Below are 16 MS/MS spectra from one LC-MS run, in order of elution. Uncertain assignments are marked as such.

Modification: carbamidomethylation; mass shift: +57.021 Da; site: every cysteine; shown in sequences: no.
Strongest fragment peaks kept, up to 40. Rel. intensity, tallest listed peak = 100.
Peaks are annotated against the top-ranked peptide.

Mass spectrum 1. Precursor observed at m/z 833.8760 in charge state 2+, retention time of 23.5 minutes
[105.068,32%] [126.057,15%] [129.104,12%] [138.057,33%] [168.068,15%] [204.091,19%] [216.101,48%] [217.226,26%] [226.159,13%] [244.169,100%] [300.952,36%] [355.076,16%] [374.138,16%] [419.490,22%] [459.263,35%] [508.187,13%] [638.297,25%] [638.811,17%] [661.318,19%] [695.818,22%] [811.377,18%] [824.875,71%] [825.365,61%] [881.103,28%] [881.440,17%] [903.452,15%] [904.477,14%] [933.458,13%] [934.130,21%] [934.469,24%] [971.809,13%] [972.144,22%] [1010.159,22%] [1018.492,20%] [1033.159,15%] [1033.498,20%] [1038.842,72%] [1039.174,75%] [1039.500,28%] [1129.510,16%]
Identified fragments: 244.169: y2 +PK, 459.263: y4 +SQ, 661.318: y6 +SD, 903.452: y8 +NK, 1018.492: y9 +N[+0.9840], 638.297: y11(2+) +EQ, 695.818: y12(2+) +D, 129.104: y1-H2O, 226.159: y2-H2O, 1129.510: y10-NH3, 374.138: b3-H2O, 824.875: prec-H2O(2+), 825.365: prec-NH3(2+)
Match: EFDEQN[+0.9840]NKSDSQPK (confidence 90%); or EFDEQNN[+0.9840]KSDSQPK (confidence 5%)
Localization is not certain.

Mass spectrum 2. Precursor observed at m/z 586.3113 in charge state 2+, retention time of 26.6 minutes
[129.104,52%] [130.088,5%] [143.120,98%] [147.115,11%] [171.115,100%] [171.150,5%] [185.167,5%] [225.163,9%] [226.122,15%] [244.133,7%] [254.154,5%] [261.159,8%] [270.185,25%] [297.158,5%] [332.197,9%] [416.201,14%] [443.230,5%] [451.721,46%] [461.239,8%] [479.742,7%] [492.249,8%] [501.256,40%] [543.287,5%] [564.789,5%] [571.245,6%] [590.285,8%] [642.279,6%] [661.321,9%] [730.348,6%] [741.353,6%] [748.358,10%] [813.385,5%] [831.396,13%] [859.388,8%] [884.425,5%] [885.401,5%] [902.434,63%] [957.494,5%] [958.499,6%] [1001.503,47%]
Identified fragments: 147.115: y1 +K, 261.159: y2 +N, 332.197: y3 +A, 461.239: y4 +E, 590.285: y5 +E, 661.321: y6 +A, 748.358: y7 +S, 831.396: y8 +T[-18.0106], 416.201: y8(2+), 902.434: y9 +A, 451.721: y9(2+), 1001.503: y10 +V, 501.256: y10(2+), 171.115: b2 +AV, 270.185: b3 +V, 129.104: y1-H2O, 130.088: y1-NH3, 244.133: y2-NH3, 443.230: y4-H2O, 730.348: y7-H2O, 813.385: y8-H2O, 884.425: y9-H2O, 885.401: y9-NH3, 492.249: y10-H2O(2+), 143.120: a2, 254.154: int. VAT[-18.0106]
Match: AVVAT[-18.0106]SAEEANK (confidence 70%); or AVVATS[-18.0106]AEEANK (confidence 15%)
Localization is not certain.

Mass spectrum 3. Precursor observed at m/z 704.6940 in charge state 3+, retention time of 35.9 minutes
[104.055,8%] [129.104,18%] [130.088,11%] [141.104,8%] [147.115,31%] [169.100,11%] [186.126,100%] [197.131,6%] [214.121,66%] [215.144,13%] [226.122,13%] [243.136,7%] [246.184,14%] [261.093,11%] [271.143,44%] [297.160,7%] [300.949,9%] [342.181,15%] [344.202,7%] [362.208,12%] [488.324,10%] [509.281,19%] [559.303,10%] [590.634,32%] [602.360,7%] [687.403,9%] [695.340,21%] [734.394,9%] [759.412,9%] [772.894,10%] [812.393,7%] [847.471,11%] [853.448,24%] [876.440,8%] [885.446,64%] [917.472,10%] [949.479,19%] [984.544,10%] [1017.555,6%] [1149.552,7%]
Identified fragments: 147.115: y1 +K, 246.184: y2 +V, 734.394: y6, 847.471: y7 +L, 984.544: y8 +H, 772.894: y13(2+), 885.446: y15(2+) +PQ, 949.479: y17(2+) +GA, 214.121: b2 +NV, 271.143: b3 +G, 342.181: b4 +A, 129.104: y1-H2O, 130.088: y1-NH3, 853.448: y15-CH4SO(2+), 876.440: y15-H2O(2+), 917.472: y17-CH4SO(2+), 186.126: a2, 141.104: int. AP-CO, 169.100: int. AP, 226.122: int. PQ, 297.160: int. APQ, 104.055: Imm-M
Match: NVGAPQAM[+15.9949]DQVHLYSTHVK at M+1 (confidence 98%)

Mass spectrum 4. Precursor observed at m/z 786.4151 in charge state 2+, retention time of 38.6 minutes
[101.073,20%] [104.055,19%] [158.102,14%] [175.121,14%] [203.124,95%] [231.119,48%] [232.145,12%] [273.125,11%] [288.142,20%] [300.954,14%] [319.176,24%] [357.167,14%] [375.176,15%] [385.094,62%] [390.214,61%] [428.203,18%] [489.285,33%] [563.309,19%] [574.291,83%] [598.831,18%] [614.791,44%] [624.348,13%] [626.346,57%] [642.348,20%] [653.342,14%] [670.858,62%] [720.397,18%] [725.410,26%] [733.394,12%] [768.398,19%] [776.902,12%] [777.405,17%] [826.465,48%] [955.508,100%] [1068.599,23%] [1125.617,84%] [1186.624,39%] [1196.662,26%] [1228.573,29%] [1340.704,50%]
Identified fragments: 175.121: y1 +R, 232.145: y2 +G, 319.176: y3 +S, 390.214: y4 +A, 489.285: y5 +V, 626.346: y6 +H, 725.410: y7 +V, 826.465: y8 +T, 955.508: y9 +E, 1068.599: y10 +I, 1125.617: y11 +G, 563.309: y11(2+), 1196.662: y12 +A, 598.831: y12(2+), 642.348: y13(2+) +S, 1340.704: y14 +G, 670.858: y14(2+), 720.397: y15(2+) +V, 231.119: b2 +MV, 288.142: b3 +G, 375.176: b4 +S, 357.167: b4-H2O, 428.203: b5-H2O, 203.124: a2, 776.902: prec-H2O(2+), 777.405: prec-NH3(2+), 273.125: int. GSAG, 104.055: Imm-M
Match: MVGSAGIETVHVASGR at M+1 (confidence 99%)

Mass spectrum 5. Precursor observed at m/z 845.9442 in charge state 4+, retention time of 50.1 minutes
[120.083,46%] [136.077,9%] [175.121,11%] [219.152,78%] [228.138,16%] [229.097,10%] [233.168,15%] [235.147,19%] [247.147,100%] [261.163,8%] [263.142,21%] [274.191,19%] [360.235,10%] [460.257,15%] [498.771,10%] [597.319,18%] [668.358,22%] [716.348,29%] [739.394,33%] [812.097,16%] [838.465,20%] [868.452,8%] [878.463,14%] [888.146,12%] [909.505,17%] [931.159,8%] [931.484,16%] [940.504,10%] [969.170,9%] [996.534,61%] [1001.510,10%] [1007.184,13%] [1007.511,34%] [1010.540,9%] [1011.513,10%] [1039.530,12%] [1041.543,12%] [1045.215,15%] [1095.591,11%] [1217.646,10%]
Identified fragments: 175.121: y1 +R, 274.191: y2 +V, 460.257: y4 +GE, 597.319: y5 +H, 668.358: y6 +A, 739.394: y7 +A, 838.465: y8 +V, 909.505: y9 +A, 996.534: y10 +S, 498.771: y10(2+), 868.452: y17(2+), 1010.540: y19(2+) +RQ, 1217.646: y23(2+), 812.097: y23(3+), 888.146: y25(3+) +EV, 931.159: y26(3+) +E, 969.170: y27(3+) +N, 1007.184: y28(3+) +N, 247.147: b2 +VF, 360.235: b3 +I, 219.152: a2, 228.138: int. IN, 229.097: int. NN, 233.168: int. FI-CO, 261.163: int. FI, 120.083: Imm-F, 1007.511: y28(3+) iso1
Match: VFINNEEVTEAIRQPDVTNNVSAVAAHGEVR at M+2 (confidence 85%); or VFINN[+0.9840]EEVTEAIRQPDVTNNVSAVAAHGEVR at M+1 (confidence 5%); or VFIN[+0.9840]NEEVTEAIRQPDVTNNVSAVAAHGEVR at M+1 (confidence 5%)
Either deamidation, or the instrument picked a heavier isotope.

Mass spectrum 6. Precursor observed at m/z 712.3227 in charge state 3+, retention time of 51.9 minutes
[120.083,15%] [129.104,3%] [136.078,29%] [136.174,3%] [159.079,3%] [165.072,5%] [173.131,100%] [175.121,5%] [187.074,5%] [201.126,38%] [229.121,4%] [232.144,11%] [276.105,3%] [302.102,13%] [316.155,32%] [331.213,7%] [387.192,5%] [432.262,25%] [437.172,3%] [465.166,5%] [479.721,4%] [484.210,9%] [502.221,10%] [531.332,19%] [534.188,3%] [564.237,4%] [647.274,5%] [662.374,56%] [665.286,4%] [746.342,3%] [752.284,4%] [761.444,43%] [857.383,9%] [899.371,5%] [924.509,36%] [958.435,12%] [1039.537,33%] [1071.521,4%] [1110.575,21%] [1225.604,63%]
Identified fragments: 857.383: y8, 958.435: y9 +T, 479.721: y9(2+), 1071.521: y10 +L, 276.105: b2 +M[+15.9949]Q, 899.371: b7, 129.104: y1-H2O, 120.083: Imm-F, 136.078: Imm-Y
Match: M[+15.9949]QDFDVFYLTGSDEHGQK at M+2 (confidence 90%)

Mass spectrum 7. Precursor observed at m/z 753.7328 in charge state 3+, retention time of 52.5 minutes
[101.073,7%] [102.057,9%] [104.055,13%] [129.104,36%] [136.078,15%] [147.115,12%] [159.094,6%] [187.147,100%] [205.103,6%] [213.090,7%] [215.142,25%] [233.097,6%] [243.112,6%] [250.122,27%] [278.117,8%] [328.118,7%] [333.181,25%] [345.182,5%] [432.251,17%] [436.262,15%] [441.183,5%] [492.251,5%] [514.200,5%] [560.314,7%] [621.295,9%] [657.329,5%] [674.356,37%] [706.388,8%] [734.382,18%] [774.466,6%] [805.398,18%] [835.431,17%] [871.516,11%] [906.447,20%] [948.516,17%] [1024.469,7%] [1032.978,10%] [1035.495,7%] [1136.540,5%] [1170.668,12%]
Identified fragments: 147.115: y1 +K, 436.262: y4 +FAA, 774.466: y8, 871.516: y9 +P, 1170.668: y12 +PTT, 278.117: b2 +NY, 441.183: b3 +Y, 129.104: y1-H2O, 250.122: a2, 101.073: Imm-Q, 136.078: Imm-Y
Match: NYYQDYLKPTTPPGALFAAK at M+1 (confidence 90%)

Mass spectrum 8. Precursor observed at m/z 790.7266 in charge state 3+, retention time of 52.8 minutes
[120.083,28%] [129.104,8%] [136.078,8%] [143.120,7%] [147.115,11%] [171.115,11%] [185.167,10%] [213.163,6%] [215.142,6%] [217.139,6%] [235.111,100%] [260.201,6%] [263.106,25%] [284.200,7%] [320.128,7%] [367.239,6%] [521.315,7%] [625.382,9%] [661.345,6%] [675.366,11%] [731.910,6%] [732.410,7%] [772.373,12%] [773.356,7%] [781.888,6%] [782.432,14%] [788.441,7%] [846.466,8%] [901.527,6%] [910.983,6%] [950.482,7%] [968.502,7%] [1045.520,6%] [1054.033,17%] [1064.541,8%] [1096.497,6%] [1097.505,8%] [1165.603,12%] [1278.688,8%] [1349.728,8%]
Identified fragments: 147.115: y1 +K, 260.201: y2 +L, 521.315: y4 +FN, 1165.603: y10, 1278.688: y11 +L, 1349.728: y12 +A, 675.366: y12(2+), 731.910: y13(2+) +L, 782.432: y14(2+) +T, 846.466: y15(2+) +Q, 910.983: y16(2+) +E, 968.502: y17(2+) +D, 1054.033: y19(2+) +GN, 263.106: b2 +DF, 320.128: b3 +G, 129.104: y1-H2O, 1045.520: y19-NH3(2+), 235.111: a2, 215.142: int. TL, 120.083: Imm-F, 732.410: y13(2+) iso1
Match: DFGNDEQTLALTNADKDFNLK at M+1 (confidence 99%)

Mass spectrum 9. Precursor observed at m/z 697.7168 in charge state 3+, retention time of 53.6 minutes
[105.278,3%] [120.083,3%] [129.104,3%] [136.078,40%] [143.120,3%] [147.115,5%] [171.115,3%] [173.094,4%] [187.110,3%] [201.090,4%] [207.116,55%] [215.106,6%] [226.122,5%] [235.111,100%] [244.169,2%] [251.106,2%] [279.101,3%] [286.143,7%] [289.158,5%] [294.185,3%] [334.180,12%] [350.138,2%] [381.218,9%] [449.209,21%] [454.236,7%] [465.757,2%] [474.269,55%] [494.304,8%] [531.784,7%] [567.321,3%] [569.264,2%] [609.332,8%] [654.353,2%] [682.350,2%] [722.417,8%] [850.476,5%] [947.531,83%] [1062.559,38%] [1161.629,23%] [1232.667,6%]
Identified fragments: no assignments
Match: unidentified

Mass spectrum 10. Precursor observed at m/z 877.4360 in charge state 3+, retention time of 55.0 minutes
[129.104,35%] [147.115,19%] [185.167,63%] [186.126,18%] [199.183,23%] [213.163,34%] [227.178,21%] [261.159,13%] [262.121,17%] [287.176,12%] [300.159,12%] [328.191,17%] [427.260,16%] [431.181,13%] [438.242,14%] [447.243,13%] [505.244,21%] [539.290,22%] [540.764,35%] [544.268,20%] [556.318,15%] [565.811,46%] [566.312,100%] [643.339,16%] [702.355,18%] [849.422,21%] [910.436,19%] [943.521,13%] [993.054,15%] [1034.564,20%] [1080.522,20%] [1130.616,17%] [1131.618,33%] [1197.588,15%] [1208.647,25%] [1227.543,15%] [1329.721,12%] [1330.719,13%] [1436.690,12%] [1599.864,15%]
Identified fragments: 147.115: y1 +K, 438.242: y3 +YQ, 539.290: y4 +T, 702.355: y5 +Y, 849.422: y6 +F, 1436.690: y12, 505.244: b9(2+), 1080.522: b10 +A, 540.764: b10(2+), 129.104: y1-H2O, 300.159: int. LAD
Match: NSHTINVENALADSNSIFYTYQK at M+1 (confidence 90%)

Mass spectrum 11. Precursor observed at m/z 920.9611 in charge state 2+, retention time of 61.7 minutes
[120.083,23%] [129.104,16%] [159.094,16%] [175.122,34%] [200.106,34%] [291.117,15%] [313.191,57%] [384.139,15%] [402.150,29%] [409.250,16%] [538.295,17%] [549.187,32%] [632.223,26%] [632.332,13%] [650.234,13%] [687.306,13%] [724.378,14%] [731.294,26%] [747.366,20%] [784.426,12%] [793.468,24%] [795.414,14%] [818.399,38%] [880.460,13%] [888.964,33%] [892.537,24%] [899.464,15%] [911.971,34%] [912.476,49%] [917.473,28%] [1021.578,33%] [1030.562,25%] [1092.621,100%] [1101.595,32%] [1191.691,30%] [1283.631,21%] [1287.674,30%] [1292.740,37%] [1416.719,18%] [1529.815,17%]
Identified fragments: 175.122: y1 +R, 793.468: y6, 892.537: y7 +V, 1021.578: y8 +E, 1092.621: y9 +A, 1191.691: y10 +V, 1292.740: y11 +T, 784.426: y13(2+) +QM[+15.9949], 402.150: b3 +[+27.9949]-MNQ, 549.187: b4 +M[+15.9949], 650.234: b5 +T, 538.295: y9-NH3(2+), 384.139: b3-H2O, 632.223: b5-H2O, 731.294: b6-H2O, 888.964: prec-CH4SO(2+), 120.083: Imm-F
Match: [+27.9949]-MNQM[+15.9949]TVAEVTEFLKR (confidence 85%)

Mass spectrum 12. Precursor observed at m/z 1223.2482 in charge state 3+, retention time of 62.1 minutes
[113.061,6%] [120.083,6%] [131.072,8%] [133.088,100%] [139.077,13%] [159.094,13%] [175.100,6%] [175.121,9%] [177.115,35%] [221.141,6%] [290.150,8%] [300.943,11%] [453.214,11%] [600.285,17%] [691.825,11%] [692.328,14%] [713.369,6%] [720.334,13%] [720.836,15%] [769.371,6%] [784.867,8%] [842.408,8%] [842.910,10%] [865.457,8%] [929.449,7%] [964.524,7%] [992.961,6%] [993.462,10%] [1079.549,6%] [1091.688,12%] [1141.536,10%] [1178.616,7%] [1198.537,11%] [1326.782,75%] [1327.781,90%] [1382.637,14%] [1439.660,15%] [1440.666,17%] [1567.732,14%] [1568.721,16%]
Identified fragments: 175.121: y1 +R, 290.150: y2 +D, 453.214: y3 +Y, 600.285: y4 +F, 713.369: y5 +I, 842.408: y6 +E, 929.449: y7 +S, 1141.536: y9 +PD, 1198.537: y10 +G, 1382.637: y12 +PS, 691.825: y12(2+), 1439.660: y13 +G, 720.334: y13(2+), 1567.732: y15 +GA, 865.457: b8, 964.524: b9 +V, 1079.549: b10 +D, 1178.616: b11 +V, 992.961: b17(2+), 120.083: Imm-F, 159.094: Imm-W, 692.328: y12(2+) iso1, 720.836: y13(2+) iso1, 993.462: b17(2+) iso1, 1440.666: y13 iso1
Match: VGLTDEHIVDVEDNFWDIGAGPSGPDSEIFYDR at M+3 (confidence 90%); or VGLTDEHIVDVEDN[+0.9840]FWDIGAGPSGPDSEIFYDR at M+2 (confidence 10%)
Either deamidation, or the instrument picked a heavier isotope.

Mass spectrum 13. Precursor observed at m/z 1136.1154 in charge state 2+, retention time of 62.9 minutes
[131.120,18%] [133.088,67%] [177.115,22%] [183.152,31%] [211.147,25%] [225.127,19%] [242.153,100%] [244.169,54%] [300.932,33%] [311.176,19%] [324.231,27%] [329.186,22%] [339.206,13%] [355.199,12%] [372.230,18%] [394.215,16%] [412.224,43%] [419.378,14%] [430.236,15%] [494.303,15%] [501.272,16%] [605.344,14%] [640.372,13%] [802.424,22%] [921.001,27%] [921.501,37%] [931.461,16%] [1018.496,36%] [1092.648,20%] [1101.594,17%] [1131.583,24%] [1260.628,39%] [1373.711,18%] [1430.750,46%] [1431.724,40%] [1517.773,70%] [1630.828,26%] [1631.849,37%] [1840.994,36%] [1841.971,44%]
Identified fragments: 244.169: y2 +PK, 372.230: y3 +Q, 501.272: y4 +E, 802.424: y7 +GML, 931.461: y8 +E, 1018.496: y9 +S, 1131.583: y10 +L, 1260.628: y11 +E, 1373.711: y12 +I, 1430.750: y13 +G, 1517.773: y14 +S, 1840.994: y17 +PIL, 921.001: y17(2+), 242.153: b2 +LQ, 329.186: b3 +S, 430.236: b4 +T, 640.372: b6 +PI, 355.199: y3-NH3, 225.127: b2-NH3, 311.176: b3-H2O, 412.224: b4-H2O, 183.152: int. PI-CO, 211.147: int. PI, 324.231: int. PIL, 921.501: y17(2+) iso1
Match: LQSTPILSGIELSEGMLEQPK at M+1 (confidence 99%)

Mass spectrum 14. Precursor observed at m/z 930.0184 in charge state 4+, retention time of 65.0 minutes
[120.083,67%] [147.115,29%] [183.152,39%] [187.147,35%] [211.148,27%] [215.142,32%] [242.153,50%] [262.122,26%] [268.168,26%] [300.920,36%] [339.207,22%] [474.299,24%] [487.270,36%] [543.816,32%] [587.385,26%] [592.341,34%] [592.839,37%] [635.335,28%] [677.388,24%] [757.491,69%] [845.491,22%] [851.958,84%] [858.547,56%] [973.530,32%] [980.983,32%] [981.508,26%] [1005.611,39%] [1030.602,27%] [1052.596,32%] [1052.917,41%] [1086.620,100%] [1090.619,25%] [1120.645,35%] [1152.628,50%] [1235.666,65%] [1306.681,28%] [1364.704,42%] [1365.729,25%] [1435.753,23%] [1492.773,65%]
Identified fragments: 1306.681: y11, 262.122: b2 +FN, 677.388: b12(2+), 973.530: y17-NH3(2+), 1435.753: b26-H2O(2+), 120.083: Imm-F
Match: FNGELVDLVRPLEVDGSLEIITPDHEDALQIIR at M+1 (confidence 20%); or FNGELVDLVRPLEVDGSLEIITPDHEDALQILR at M+1 (confidence 5%)
Mass alone cannot separate the I and L versions.

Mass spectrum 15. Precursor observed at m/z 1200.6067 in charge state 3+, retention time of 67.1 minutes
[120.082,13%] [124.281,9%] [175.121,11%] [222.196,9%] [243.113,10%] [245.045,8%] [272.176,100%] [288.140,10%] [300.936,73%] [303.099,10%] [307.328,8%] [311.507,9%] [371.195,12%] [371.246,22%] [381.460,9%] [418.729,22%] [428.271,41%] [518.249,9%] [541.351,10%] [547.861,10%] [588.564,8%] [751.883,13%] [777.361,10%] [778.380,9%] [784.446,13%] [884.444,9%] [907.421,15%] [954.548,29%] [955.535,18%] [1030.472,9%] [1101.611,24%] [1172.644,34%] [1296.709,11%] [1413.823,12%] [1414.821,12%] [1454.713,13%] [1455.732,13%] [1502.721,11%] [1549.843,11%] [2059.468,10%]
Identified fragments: 175.121: y1 +R, 272.176: y2 +P, 371.246: y3 +V, 428.271: y4 +G, 541.351: y5 +I, 784.446: y7 +EN, 954.548: y9 +GL, 1101.611: y10 +F, 1172.644: y11 +A, 288.140: b3 +MVG, 518.249: b5 +MV, 907.421: b8 +FQN, 243.113: int. QN, 120.082: Imm-F
Match: MVGMVFQNP[+15.9949]DNQFVGSTVQDDVAFGLENIGVPR at M+3 (confidence 75%); or MVGM[+15.9949]VFQNPDNQFVGSTVQDDVAFGLENIGVPR at M+3 (confidence 10%)
Localization is not certain.

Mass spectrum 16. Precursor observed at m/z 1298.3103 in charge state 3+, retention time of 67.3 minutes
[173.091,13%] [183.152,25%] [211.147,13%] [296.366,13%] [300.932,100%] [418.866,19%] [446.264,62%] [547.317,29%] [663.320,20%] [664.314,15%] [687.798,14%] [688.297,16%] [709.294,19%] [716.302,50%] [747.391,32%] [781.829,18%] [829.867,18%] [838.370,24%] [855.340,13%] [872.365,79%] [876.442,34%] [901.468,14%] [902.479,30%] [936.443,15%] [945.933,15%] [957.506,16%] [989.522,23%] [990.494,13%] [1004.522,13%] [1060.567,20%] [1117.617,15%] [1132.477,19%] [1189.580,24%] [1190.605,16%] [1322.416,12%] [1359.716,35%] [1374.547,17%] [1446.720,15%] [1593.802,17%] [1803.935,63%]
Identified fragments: 446.264: y4, 547.317: y5 +T, 747.391: y7 +AE, 876.442: y8 +E, 989.522: y9 +I, 1060.567: y10 +A, 1189.580: y11 +E, 1359.716: y13 +GI, 1446.720: y14 +S, 1593.802: y15 +F, 1803.935: y17 +PI, 902.479: y17(2+), 709.294: b6, 872.365: b7 +Y, 1132.477: b9 +PY, 1374.547: b13, 687.798: b13(2+), 716.302: b14(2+) +G, 781.829: b15(2+) +M, 838.370: b16(2+) +L, 957.506: y18-H2O(2+), 855.340: b7-NH3, 829.867: b16-NH3(2+), 936.443: b18-H2O(2+), 173.091: int. TA, 183.152: int. PI-CO, 211.147: int. PI, 688.297: b13(2+) iso1
Match: HQNVDDYPYGGGAGMLLTAQPIFSGIEAIEAETPTTK at M+1 (confidence 70%); or HQNVDDYPYGGGAGMLLTAQ[+0.9840]PIFSGIEAIEAETPTTK (confidence 25%)
Either deamidation, or the instrument picked a heavier isotope.

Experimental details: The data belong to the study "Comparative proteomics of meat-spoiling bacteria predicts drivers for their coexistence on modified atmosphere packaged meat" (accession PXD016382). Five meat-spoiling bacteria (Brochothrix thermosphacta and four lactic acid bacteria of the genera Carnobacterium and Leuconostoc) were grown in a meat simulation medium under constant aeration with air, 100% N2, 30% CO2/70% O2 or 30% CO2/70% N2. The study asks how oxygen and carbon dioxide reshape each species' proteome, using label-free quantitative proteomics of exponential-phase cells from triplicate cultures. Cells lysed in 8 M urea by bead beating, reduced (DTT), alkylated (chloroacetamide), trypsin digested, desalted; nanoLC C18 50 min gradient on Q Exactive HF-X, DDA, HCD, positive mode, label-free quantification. Experimental condition: material: bacterial cells; medium: meat simulation medium; time: exponential growth phase. The proteins underwent trypsin digestion. Measured on Q Exactive HF-X (HCD).